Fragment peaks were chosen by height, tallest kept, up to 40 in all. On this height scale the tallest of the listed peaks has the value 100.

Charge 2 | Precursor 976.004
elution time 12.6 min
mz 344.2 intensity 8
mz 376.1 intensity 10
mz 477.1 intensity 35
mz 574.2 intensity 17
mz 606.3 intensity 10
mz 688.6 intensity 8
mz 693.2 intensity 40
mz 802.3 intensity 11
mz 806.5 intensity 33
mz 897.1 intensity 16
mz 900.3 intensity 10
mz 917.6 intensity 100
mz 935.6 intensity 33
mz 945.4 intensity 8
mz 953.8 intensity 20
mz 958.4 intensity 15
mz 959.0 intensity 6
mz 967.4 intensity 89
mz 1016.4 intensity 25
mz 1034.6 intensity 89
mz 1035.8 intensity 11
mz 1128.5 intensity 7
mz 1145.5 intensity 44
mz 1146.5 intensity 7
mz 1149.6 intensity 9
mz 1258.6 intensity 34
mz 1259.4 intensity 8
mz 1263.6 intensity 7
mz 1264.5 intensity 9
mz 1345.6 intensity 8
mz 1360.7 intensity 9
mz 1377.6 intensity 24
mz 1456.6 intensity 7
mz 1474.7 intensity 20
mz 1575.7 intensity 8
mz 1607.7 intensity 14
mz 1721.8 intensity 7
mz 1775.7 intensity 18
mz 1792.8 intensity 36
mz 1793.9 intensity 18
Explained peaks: 344.2 (b1), 376.1 (y1), 477.1 (y2), 574.2 (b3), 606.3 (y3), 688.6 (b4), 693.2 (y4), 802.3 (b5), 806.5 (y5), 900.3 (b6-NH3), 917.6 (b6), 935.6 (y6), 967.4 (parent-H2O^2), 1016.4 (b7), 1034.6 (y7), 1035.8 (y7 M+1), 1128.5 (b8-NH3), 1145.5 (b8), 1146.5 (b8 M+1), 1149.6 (y8), 1258.6 (b9), 1259.4 (b9 M+1), 1263.6 (y9), 1345.6 (b10), 1360.7 (y10-NH3), 1377.6 (y10), 1456.6 (b11-H2O), 1474.7 (b11), 1575.7 (b12), 1607.7 (y12)
Assignment: [+229.1629]-NTENNDVEISETK[+229.1629] (confidence 99%)
Modified residues: a TMT 6/10/11-plex tag on the N-terminus and a TMT 6/10/11-plex tag on K13
Theoretical neutral mass: 1949.9948 Da
Species: Homo sapiens

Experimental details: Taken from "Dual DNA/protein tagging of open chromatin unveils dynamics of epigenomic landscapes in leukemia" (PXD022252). Origin (species): Homo sapiens. Sample details: material: nuclear lysate; extract: streptavidin enrichment of biotin-tagged chromatin proteins. Proteolytic enzyme: trypsin. The instrument was LTQ Orbitrap, and the fragmentation method was CID. Expect fragment mass errors of up to 0.5 m/z.